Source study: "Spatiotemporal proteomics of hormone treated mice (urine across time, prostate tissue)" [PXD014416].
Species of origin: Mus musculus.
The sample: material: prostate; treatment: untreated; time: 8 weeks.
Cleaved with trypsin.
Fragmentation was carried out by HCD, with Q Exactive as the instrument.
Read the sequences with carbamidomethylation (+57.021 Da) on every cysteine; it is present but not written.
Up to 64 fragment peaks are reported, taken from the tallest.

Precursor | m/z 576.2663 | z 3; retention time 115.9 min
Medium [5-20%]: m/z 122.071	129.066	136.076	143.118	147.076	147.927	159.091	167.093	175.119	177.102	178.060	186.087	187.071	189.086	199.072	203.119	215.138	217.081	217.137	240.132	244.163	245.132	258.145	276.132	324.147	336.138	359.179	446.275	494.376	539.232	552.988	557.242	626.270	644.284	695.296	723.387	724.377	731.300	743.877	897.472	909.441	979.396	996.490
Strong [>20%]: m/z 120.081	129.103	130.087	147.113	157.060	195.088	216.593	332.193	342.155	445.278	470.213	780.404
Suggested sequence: GHFQSSSSEGFMLGQK - 0.99
Modifications: none | Elemental formula: C74H111N21O25S | Calculated mass: 1725.7781 Da | Mass error: -0.6 ppm | Measured neutral mass: 1725.777 Da
Peak assignments: 120.081 F immonium; 129.103 y1-H2O; 130.087 y1-NH3; 147.113 y1; 167.093 a2; 186.087 internal GQ; 187.071 internal EG; 189.086 internal SE-CO; 195.088 b2; 199.072 internal SE-H2O; 217.081 internal SE; 217.137 internal ML-CO; 245.132 internal ML; 258.145 y2-NH3; 276.132 internal FQ; 324.147 b3-H2O; 332.193 y3; 336.138 internal GFM; 342.155 b3; 445.278 y4; 470.213 b4; 539.232 b5-H2O; 557.242 b5; 626.270 b6-H2O; 644.284 b6; 723.387 y6; 731.300 b7; 780.404 y7; 909.441 y8; 996.490 y9